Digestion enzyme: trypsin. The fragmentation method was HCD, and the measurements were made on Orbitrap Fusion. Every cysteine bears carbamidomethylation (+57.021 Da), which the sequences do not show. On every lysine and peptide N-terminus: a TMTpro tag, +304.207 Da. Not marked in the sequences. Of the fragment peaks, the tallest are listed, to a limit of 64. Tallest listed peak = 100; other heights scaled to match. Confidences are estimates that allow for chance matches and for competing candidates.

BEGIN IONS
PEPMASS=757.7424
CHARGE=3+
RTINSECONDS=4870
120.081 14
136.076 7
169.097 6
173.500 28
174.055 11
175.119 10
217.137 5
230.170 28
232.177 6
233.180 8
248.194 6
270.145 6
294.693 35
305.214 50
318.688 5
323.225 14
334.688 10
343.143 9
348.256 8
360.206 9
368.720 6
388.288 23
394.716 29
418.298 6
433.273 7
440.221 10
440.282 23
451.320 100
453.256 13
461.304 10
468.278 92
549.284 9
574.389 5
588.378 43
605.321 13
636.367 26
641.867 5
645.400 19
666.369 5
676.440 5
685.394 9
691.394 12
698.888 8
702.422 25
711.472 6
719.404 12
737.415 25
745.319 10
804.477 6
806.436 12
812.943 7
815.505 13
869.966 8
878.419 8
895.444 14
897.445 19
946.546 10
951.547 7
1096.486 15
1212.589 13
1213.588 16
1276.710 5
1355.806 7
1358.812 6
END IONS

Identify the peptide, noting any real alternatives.
YPATCVTDIMLNHK - very high, 99%

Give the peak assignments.
ion	m/z
imm Y	136.076
PA internal	169.097
PAT internal	270.145
y2++	294.693
tag ion	305.214
a1	440.282
y1	451.320
b1	468.278
y2	588.378
b3	636.367
y3-NH3	685.394
y3	702.422
b4-H2O	719.404
b4	737.415
y4	815.505
b5	897.445
y5	946.546
b8	1212.589
b8 M+1	1213.588

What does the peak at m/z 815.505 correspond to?
The ion y4 accounts for m/z 815.505: the last 4 residues (LNHK), charge 1+.